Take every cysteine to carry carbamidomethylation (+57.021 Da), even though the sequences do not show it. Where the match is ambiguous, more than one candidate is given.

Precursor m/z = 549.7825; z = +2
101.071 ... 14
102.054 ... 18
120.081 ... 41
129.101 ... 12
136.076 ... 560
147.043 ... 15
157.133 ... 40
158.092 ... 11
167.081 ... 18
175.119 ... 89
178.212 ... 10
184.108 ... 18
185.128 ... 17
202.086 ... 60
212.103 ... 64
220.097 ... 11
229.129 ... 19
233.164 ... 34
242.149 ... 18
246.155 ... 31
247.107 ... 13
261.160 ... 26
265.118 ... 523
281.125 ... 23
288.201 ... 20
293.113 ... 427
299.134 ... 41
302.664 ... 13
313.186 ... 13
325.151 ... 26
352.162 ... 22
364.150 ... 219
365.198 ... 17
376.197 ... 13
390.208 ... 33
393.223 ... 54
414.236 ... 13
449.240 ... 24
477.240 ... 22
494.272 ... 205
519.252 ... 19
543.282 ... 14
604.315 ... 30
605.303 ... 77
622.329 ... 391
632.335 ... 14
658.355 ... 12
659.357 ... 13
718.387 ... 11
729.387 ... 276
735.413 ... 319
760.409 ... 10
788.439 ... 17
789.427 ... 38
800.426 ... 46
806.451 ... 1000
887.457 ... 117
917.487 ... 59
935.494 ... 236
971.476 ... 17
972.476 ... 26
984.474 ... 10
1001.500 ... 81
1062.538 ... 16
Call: YEALQTFAR
Reliability: 0.99
Formula: C50H75N13O15; Cleavages seen: 8 of 8; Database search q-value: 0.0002
Assigned peaks: 101.07 imm Q, 102.05 imm E, 120.08 imm F, 136.08 imm Y, 157.13 int. AL-28, 158.09 y1-17, 175.12 y1, 185.13 int. AL, 229.13 y2-17, 242.15 int. LQ, 246.16 y2, 265.12 a2, 293.11 b2, 302.66 y5-18^2+, 313.19 int. ALQ, 364.15 b3, 376.20 y3-17, 393.22 y3, 414.24 int. ALQT, 494.27 y4, 604.32 y5-18, 622.33 y5, 718.39 y6-17, 735.41 y6, 788.44 y7-18, 789.43 y7-17, 806.45 y7, 917.49 y8-18, 935.49 y8

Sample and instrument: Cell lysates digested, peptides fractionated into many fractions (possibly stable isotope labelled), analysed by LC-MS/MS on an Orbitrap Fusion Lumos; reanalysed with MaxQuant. Experimental condition: material: cells. Proteolysis: trypsin. Instrument: Orbitrap Fusion Lumos.